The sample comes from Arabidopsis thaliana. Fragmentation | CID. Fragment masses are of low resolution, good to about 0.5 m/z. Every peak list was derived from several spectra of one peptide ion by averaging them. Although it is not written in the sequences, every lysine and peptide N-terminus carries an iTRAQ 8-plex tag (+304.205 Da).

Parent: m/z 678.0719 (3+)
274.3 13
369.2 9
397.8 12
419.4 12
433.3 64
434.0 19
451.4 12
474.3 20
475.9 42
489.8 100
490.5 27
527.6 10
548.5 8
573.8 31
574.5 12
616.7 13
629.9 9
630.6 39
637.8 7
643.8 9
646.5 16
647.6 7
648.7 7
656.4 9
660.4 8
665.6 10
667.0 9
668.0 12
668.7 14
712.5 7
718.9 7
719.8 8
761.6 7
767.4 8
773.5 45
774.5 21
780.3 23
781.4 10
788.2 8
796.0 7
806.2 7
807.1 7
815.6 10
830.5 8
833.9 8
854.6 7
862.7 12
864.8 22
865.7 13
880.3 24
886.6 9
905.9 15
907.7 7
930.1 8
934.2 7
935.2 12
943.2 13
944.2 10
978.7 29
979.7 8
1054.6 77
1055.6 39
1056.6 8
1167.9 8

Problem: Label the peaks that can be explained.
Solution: b4²⁺ 489.8, y10 1054.6, b3²⁺ 433.3, y7 773.5, y10 iso1 1055.6, b7²⁺ 630.6, b6²⁺ 573.8, b4 978.7, b12²⁺ 880.3, b10²⁺ 780.3, y7 iso1 774.5, y4 474.3, y2 274.3, b2²⁺ 397.8, b11²⁺ 815.6, y8 886.6, y11 1167.9, b4 iso1 979.7, y13²⁺ 648.7

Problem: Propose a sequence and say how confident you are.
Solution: KGAIPALPSDAEVR, near certain

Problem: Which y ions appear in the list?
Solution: y2, y4, y7, y8, y10, y11 and y13.

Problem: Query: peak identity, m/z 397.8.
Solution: m/z 397.8 = b2²⁺; the first 2 residues (KG), charge 2+.

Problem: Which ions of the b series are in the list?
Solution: b2, b3, b4, b6, b7, b10, b11 and b12.

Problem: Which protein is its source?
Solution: Probable fructokinase-1 (At2g31390, Q9SID0), residues 306 to 319.